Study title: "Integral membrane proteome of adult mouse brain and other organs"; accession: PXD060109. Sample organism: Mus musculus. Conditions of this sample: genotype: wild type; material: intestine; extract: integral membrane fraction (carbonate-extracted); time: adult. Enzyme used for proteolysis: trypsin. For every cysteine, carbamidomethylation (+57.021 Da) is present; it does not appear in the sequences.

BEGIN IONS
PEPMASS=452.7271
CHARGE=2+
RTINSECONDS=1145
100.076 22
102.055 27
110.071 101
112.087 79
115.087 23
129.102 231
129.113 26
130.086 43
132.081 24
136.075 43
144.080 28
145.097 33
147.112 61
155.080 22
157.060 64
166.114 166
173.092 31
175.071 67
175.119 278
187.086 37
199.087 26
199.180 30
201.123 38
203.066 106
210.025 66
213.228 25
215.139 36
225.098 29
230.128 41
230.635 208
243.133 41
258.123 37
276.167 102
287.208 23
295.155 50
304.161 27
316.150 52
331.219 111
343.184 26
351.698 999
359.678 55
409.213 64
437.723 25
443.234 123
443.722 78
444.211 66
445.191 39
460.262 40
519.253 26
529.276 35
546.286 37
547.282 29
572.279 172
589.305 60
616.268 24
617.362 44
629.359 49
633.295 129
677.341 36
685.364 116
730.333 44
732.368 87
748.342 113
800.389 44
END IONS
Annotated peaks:
y1 +R	175.119
y2 +R	331.219
y3 +E	460.262
y4 +E	589.305
y4 2+	295.155
y5 2+ +L	351.698
y6 2+ +D	409.213
b2 +SD	203.066
b3 +L	316.150
b4 +E	445.191
b6 +ER	730.333
y3-NH3	443.234
y4-NH3	572.279
y5-NH3	685.364
y5-NH3 2+	343.184
y6-NH3	800.389
a2	175.071
parent-H2O 2+	443.722
parent-NH3 2+	444.211
int LE-CO	215.139
int LE	243.133
imm E	102.055
imm R-NH3	112.087
imm R	129.113
Putative IDs:
  SDLEERR 0.99
Monoisotopic mass: 903.4410 Da
Mass error: -1.5 ppm
Intensity explained: 55%
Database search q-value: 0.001
Protein match: Ras-related protein Ral-B (Ralb, Q9JIW9)
Species: Mus musculus
Stretches of unproven order: none